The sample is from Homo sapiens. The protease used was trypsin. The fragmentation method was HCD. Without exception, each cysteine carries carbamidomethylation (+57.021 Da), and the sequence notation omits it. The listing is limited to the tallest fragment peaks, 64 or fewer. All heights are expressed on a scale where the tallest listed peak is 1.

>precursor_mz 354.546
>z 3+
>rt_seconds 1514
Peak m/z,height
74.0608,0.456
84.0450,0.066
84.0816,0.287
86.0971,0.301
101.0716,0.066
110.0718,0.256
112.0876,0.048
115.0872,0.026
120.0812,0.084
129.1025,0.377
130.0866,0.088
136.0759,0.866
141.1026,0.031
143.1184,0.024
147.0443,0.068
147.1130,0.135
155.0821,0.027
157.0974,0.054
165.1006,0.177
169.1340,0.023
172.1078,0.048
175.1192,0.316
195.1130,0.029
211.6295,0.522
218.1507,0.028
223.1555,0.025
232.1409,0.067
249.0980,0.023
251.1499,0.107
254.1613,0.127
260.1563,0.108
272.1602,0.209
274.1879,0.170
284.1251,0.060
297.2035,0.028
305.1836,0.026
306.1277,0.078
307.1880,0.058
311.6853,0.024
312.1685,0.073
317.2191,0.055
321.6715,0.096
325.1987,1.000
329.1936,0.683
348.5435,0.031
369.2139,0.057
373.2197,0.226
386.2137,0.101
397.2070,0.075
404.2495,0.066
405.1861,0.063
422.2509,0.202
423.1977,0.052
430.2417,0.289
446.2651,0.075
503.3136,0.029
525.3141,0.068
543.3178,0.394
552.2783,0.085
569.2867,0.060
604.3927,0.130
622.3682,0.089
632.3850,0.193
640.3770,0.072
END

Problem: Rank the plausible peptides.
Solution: RPAPPLTPGR
Match confidence: secure
Alternatives: none

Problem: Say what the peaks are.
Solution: 325.1987 = b3, 329.1936 = y3, 211.6295 = b4++, 74.0608 = T immonium, 175.1192 = y1, 86.0971 = L/I immonium, 430.2417 = y4, 422.2509 = b4, 632.3850 = b6, 165.1006 = y3++, 604.3927 = a6, 254.1613 = b2, 260.1563 = b5++, 251.1499 = b5-H2O++, 622.3682 = y6-H2O, 312.1685 = y3-NH3, 640.3770 = y6, 525.3141 = y5-H2O, 232.1409 = y2, 307.1880 = b3-H2O, 369.2139 = LTPG internal, 112.0876 = R-NH3 immonium, 348.5435 = p-H2O+++, 195.1130 = PP internal, 297.2035 = a3, 155.0821 = PG internal, 311.6853 = y6-H2O++

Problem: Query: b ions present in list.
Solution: b2, b3, b4, b5 and b6.